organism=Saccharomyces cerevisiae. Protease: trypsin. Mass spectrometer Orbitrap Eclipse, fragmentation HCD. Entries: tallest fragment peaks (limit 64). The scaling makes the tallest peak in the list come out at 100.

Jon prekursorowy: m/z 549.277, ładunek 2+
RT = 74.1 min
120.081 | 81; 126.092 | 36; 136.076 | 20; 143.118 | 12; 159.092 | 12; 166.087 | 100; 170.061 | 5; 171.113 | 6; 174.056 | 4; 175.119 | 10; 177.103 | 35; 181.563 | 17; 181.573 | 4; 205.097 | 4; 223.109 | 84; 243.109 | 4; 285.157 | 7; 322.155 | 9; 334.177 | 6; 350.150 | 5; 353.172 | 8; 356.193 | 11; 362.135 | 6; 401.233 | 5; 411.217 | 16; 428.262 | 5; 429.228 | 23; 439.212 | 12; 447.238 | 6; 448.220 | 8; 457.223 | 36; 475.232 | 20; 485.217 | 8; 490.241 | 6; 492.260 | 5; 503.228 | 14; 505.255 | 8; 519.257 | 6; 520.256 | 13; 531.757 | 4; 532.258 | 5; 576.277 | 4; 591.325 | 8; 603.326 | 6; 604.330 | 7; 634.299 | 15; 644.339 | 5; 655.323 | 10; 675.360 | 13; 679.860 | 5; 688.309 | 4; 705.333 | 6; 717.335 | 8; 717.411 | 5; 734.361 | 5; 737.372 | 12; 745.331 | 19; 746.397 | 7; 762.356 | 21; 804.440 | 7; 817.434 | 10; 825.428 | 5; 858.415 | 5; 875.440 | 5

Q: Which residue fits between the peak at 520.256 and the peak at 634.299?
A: The spacing of 114.043 matches asparagine (N), whose residue mass is 114.043.

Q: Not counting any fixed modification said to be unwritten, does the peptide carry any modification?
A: Yes, the peptide carries acetylation on K3.

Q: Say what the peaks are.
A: 166.087 y1, 223.109 y2, 120.081 imm F, 126.092 imm K(ac)-NH3, 762.356 b6, 136.076 imm Y, 745.331 b6-NH3, 634.299 b4, 503.228 b3-NH3, 520.256 b3, 159.092 imm W, 143.118 imm K(ac), 356.193 internal K(ac)NA, 322.155 a2, 448.220 internal YK(ac)N, 353.172 b5 2+, 285.157 internal K(ac)N, 334.177 internal YK(ac), 705.333 b5, 171.113 internal GL, 519.257 internal YK(ac)NA, 734.361 a6, 492.260 a3, 875.440 b7, 350.150 b2, 858.415 b7-NH3, 688.309 b5-NH3, 243.109 internal NAG, 205.097 y2-H2O

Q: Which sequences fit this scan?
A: WYK(ac)NAGLGF, very high